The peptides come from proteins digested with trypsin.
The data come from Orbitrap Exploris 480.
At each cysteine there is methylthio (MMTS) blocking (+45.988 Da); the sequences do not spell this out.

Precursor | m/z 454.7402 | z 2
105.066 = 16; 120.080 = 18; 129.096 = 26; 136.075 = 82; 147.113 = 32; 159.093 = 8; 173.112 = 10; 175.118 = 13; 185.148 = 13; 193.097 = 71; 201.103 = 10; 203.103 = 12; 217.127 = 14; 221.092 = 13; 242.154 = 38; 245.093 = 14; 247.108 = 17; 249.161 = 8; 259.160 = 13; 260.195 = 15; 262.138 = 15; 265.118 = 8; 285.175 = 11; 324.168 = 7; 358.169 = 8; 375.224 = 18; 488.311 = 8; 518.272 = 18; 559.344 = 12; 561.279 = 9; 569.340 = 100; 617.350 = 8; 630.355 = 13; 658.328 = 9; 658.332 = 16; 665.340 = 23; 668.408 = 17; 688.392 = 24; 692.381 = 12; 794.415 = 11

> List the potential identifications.
- GYEAILDK, high

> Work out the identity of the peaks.
immonium Y 136.075
y1 147.113
a2 193.097
b2 221.092
y2 262.138
y3 375.224
y4 488.311
y5 559.344
y6 688.392